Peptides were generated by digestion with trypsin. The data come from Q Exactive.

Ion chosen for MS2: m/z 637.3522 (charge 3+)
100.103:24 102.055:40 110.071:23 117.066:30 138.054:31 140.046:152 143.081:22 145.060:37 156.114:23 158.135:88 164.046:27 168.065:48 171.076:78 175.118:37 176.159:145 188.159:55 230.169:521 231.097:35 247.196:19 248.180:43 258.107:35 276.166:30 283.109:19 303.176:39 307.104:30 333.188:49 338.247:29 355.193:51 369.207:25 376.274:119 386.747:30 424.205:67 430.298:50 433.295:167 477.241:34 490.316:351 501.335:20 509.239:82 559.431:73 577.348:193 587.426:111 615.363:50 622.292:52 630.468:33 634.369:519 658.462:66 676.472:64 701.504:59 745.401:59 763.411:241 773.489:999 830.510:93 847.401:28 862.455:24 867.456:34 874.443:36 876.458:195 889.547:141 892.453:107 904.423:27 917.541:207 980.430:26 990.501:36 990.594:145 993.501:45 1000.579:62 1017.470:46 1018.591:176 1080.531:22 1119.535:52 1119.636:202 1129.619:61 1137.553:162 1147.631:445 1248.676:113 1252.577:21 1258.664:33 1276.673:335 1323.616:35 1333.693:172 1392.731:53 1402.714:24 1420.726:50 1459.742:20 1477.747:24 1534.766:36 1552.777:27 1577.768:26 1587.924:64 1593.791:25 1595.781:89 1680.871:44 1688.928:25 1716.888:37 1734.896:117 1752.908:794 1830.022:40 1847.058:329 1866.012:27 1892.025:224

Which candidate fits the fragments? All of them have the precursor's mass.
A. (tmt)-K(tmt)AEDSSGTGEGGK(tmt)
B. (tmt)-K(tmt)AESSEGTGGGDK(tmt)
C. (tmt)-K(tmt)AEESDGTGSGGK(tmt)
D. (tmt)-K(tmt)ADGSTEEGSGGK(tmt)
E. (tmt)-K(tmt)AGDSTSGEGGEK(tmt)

Final answer: D, (tmt)-K(tmt)ADGSTEEGSGGK(tmt). A count of matched b and y ions gives 10 for A, 10 for B, 14 for C, 24 for D and 12 for E.

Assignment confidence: 0.99
Interpreted peaks: {"376.27": "y1", "433.30": "y2", "490.32": "y3", "577.35": "y4", "634.37": "y5", "763.41": "y6", "892.45": "y7", "993.50": "y8", "1080.53": "y9", "1137.55": "y10", "1252.58": "y11", "1323.62": "y12", "587.43": "b1", "658.46": "b2", "773.49": "b3", "830.51": "b4", "917.54": "b5", "1018.59": "b6", "1147.63": "b7", "1276.67": "b8", "1333.69": "b9", "1420.73": "b10", "1477.75": "b11", "1534.77": "b12", "745.40": "y6-H2O", "874.44": "y7-H2O", "1119.54": "y10-H2O", "1000.58": "b6-H2O", "1129.62": "b7-H2O", "1258.66": "b8-H2O", "1402.71": "b10-H2O", "1459.74": "b11-H2O", "559.43": "a1", "630.47": "a2", "889.55": "a5", "990.59": "a6", "1119.64": "a7", "1248.68": "a8", "1392.73": "a10", "117.07": "int. GS-CO", "145.06": "int. GS", "231.10": "int. TE", "102.06": "imm E", "230.17": "whole tag"}